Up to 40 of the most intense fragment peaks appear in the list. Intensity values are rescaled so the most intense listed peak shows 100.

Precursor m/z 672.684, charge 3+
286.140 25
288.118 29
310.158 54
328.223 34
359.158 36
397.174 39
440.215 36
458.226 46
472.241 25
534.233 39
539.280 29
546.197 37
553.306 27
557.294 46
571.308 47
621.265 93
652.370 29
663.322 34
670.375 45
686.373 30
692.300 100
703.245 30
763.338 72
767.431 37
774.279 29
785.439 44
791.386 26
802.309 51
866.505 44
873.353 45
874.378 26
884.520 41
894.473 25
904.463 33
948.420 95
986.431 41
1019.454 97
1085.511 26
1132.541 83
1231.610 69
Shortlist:
* TLLTADAVVIAGQAASHC(+47.98)VK | 0.85
PTMs: trioxidation on C18
Chemical formula: C85H146N24O30S
Calculated mass: 2015.0357 Da
Interpreted peaks: 397.174 [y3+ +C(+47.98)VK]; 534.233 [y4+ +H]; 621.265 [y5+ +S]; 692.300 [y6+ +A]; 763.338 [y7+ +A]; 948.420 [y9+ +GQ]; 1019.454 [y10+ +A]; 1132.541 [y11+ +I]; 1231.610 [y12+ +V]; 328.223 [b3+ +TLL]; 686.373 [b7+]; 785.439 [b8+ +V]; 874.378 [y8-NH3+]; 767.431 [b8-H2O+]; 286.140 [int. DAV]; 288.118 [int. TAD]; 359.158 [int. TADA]

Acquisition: Derived from Myxococcus xanthus. Experimental condition: material: cells; treatment: biotin 100 µM and cephalexin 35 µg/ml; time: 4 h; medium: 1% CTT liquid medium; extract: streptavidin enrichment of biotinylated proteins, on-bead tryptic digest. The digest was prepared with trypsin. Instrument: Orbitrap Exploris 480, HCD.